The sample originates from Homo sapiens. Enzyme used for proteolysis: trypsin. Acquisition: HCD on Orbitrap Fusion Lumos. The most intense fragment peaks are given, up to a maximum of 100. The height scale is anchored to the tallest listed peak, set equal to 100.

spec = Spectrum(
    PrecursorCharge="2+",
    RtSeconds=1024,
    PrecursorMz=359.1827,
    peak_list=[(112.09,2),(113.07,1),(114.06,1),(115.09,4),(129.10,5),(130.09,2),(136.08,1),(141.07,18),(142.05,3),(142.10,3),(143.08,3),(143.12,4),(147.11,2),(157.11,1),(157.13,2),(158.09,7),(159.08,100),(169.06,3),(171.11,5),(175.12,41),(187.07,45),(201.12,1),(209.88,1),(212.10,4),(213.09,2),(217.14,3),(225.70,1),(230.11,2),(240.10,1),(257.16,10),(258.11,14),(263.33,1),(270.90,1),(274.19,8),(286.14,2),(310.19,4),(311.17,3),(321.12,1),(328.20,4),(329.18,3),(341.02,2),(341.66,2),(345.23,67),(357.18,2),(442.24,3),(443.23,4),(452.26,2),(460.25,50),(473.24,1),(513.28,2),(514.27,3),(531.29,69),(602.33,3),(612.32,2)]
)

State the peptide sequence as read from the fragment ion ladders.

In neutral form, the 2+ precursor at m/z 359.1827 has a mass of 716.351 Da.

y-ion ladder, read starting at the C-terminus, from H2O plus a proton (19.018):
y1 175.12: +156.10 = R
y2 274.19: +99.07 = V
y3 345.23: +71.04 = A
y4 460.25: +115.02 = D
y5 531.29: +71.04 = A
y6 602.33: +71.04 = A
From the last y ion to the intact peptide (MH+): 115.03 = D

b ions in order from the N-terminus, measured from a proton (1.007):
b(n) 187.07: +186.06 = maybe W, or A + D, or E + G; order not shown
b(n) 258.11: +71.04 = A

Match: DAADAVR, calculated mass 716.345 Da.

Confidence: confident
Fragment assignments: 175.12 is y1 | 274.19 is y2 | 345.23 is y3 | 460.25 is y4 | 531.29 is y5 | 602.33 is y6 | 187.07 is b2 | 258.11 is b3 | 157.11 is y1-18 | 158.09 is y1-17 | 257.16 is y2-17 | 328.20 is y3-17 | 442.24 is y4-18 | 443.23 is y4-17 | 513.28 is y5-18 | 514.27 is y5-17 | 169.06 is b2-18 | 240.10 is b3-18 | 159.08 is a2 | 230.11 is a3 | 115.09 is internal-AA-28 | 143.08 is internal-AA | 143.12 is internal-AV-28 | 171.11 is internal-AV | 286.14 is internal-DAV | 357.18 is internal-ADAV | 112.09 is imm(R-17)